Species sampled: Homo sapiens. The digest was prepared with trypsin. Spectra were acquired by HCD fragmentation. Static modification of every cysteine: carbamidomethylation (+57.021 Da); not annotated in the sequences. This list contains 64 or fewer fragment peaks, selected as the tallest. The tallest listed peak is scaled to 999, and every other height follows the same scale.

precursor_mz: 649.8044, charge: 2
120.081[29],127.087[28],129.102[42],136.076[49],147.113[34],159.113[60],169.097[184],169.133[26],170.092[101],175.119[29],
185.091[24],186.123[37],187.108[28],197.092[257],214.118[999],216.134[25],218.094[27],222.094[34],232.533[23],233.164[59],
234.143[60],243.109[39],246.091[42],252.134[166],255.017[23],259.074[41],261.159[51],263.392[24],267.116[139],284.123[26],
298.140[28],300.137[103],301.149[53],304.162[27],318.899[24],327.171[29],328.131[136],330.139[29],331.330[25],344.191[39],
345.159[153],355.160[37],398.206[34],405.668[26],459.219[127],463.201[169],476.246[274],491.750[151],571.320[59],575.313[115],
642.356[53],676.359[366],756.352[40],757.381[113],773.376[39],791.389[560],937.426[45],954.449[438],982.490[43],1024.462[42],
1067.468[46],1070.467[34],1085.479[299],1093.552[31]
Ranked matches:
1. VNMYDTVNQSK: high
Calculated monoisotopic mass: 1297.5973 Da
Error: -2.3 ppm
Matched intensity: 65%
Cleavages seen: 8 of 10
Protein match: Homeodomain-interacting protein kinase 2 (HIPK2, Q9H2X6)
Residues: 555-565
Protein's organism: Homo sapiens
Order taken from the database: V1-N2, N8-Q9
Fragment annotation: 129.102 is y1-H2O | 136.076 is immonium Y | 147.113 is y1 | 186.123 is a2 | 197.092 is b2-NH3 | 214.118 is b2 | 216.134 is y2-H2O | 218.094 is int. NM-CO | 234.143 is y2 | 243.109 is int. NQ | 246.091 is int. NM | 328.131 is b3-NH3 | 330.139 is int. NQS | 344.191 is y3-H2O | 345.159 is b3 | 459.219 is y4-NH3 | 476.246 is y4 | 575.313 is y5 | 676.359 is y6 | 773.376 is y7-H2O | 791.389 is y7 | 954.449 is y8 | 1067.468 is y9-H2O | 1085.479 is y9